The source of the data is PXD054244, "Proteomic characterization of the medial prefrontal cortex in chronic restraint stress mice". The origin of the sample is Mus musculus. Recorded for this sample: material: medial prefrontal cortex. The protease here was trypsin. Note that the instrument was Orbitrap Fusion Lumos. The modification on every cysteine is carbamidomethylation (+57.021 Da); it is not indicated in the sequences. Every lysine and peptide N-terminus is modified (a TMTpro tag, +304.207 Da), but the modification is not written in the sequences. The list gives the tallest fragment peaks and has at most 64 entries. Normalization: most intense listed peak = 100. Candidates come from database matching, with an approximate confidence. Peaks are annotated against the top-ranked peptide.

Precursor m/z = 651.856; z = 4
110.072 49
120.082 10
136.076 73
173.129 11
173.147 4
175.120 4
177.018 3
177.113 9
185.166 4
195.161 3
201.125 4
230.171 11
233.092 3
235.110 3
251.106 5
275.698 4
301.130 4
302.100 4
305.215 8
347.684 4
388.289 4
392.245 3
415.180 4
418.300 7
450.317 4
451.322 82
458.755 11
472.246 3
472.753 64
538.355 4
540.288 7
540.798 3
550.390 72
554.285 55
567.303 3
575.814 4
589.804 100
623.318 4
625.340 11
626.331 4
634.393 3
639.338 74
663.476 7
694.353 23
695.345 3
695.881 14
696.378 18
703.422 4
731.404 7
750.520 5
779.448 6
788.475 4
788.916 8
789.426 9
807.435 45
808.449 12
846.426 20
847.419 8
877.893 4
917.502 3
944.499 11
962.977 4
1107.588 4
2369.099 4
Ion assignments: 451.322 (y1 +K), 550.390 (y2 +V), 275.698 (y2²⁺), 663.476 (y3 +I), 623.318 (b3 +GCT), 694.353 (b4 +A), 807.435 (b5 +L), 944.499 (b6 +H), 472.753 (b6²⁺), 554.285 (b7²⁺ +Y), 589.804 (b8²⁺ +A), 639.338 (b9²⁺ +V), 695.881 (b10²⁺ +L), 731.404 (b11²⁺ +A), 788.916 (b12²⁺ +D), 846.426 (b13²⁺ +D), 789.426 (b5-H2O), 779.448 (a5), 173.129 (internal SI-CO), 201.125 (internal SI), 233.092 (internal YS-H2O), 235.110 (internal YA), 251.106 (internal YS), 301.130 (internal HY), 302.100 (internal ADD), 110.072 (imm H), 136.076 (imm Y), 305.215 (tag ion), 696.378 (b10²⁺ M+1)
Possible sequences:
- GCTALHYAVLADDYSIVK - 99%
Modifications: only the fixed ones
Bonds covered: 14 of 17
Source protein: Mitochondrial disaggregase (Clpb, Q60649)
Residues: 236-253
Protein's organism: Mus musculus
Order not shown by the fragments: G1-T3, Y14-S15